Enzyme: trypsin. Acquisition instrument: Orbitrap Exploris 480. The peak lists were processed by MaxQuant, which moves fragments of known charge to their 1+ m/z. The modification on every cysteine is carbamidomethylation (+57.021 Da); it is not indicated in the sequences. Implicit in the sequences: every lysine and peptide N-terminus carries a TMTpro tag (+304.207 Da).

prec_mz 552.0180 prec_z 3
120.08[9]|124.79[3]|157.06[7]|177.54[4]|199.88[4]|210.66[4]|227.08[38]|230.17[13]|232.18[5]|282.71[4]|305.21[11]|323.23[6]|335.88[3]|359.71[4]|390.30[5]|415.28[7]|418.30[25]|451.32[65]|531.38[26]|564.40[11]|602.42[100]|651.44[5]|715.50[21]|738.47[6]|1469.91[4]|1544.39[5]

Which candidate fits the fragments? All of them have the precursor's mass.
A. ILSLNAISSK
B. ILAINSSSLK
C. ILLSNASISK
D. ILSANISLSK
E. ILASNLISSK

Answer B: ILAINSSSLK. b and y ions matched to peaks: 4 for A, 9 for B, 5 for C, 5 for D and 5 for E.

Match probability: 0.99
Ion assignments: 282.71 y2 2+; 305.21 cleaved tag; 390.30 a1; 418.30 b1; 451.32 y1; 531.38 b2; 564.40 y2; 602.42 b3; 651.44 y3; 715.50 b4; 738.47 y4